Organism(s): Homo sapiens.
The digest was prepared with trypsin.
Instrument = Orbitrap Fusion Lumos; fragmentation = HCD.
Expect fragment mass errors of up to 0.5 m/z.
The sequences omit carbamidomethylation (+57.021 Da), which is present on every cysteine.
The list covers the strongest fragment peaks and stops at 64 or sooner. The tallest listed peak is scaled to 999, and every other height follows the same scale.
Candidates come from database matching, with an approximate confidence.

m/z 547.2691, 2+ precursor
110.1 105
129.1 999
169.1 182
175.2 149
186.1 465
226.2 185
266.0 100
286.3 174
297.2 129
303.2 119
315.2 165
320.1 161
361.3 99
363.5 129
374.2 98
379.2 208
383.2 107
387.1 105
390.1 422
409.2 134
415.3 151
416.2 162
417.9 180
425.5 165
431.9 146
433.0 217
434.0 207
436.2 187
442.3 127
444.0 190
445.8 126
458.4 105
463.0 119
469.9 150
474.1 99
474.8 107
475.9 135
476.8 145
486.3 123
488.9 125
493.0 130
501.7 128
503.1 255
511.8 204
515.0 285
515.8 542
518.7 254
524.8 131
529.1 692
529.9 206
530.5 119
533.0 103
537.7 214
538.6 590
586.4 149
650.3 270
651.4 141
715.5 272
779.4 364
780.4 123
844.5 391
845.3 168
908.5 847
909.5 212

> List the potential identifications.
{"GKEEM(ox)LSQR": 0.99}

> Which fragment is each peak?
{"908.5": "y7", "538.6": "prec-H2O++", "186.1": "b2", "390.1": "y3", "779.4": "y6", "650.3": "y5", "503.1": "y4", "909.5": "y7 M+1", "444.0": "b4", "169.1": "b2-NH3", "315.2": "b3", "175.2": "y1", "651.4": "y5 M+1", "297.2": "b3-H2O", "780.4": "y6 M+1", "486.3": "y4-NH3", "303.2": "y2"}

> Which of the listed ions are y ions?
y1, y2, y3, y4, y5, y6 and y7.

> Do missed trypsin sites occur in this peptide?
1 left uncut: after K2.